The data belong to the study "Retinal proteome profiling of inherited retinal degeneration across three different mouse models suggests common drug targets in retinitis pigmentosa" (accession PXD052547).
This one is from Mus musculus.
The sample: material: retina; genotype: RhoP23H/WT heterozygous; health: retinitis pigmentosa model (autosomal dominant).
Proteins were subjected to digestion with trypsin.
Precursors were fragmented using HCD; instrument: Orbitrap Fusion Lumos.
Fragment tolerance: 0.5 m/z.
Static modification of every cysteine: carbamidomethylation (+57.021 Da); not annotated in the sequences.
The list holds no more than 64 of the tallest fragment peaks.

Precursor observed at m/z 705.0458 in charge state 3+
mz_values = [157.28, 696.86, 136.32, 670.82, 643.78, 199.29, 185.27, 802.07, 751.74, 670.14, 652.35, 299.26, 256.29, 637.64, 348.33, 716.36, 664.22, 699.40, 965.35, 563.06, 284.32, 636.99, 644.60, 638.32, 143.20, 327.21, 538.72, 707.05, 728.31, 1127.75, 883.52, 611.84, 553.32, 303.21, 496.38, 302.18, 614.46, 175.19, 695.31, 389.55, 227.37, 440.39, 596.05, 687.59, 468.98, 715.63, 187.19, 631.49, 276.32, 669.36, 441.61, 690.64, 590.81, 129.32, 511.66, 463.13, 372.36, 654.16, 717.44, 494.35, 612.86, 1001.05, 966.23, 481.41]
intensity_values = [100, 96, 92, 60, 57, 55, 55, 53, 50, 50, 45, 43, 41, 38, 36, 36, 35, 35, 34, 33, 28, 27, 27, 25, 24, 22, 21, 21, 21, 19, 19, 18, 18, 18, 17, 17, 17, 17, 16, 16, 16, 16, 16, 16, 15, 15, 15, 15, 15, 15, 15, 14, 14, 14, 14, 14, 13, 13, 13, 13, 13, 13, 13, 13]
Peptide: AIYYTAQIISGLEHLHQR (prob. 0.99)
Mods: none
Calculated mass: 2112.1116 Da
Explained intensity: 42%
Bonds covered: 12 of 17
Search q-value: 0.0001
Protein match: Rhodopsin kinase GRK1 (Grk1, Q9WVL4)
Location: 294-311
Taxon: Mus musculus
Order not shown by the fragments: A1-I2, G11-H14
Assigned peaks: {"Y immonium": 136.32, "a2": 157.28, "y1": 175.19, "b2": 185.27, "y2": 303.21, "b3": 348.33, "y3": 440.39, "y9++": 538.72, "y4": 553.32, "b10++": 563.06, "y16+++": 643.78, "y11++": 652.35, "prec-H2O+++": 699.40, "y12-H2O++": 707.05, "y12++": 716.36, "y13++": 751.74, "y14++": 802.07, "y15++": 883.52, "y16++": 965.35}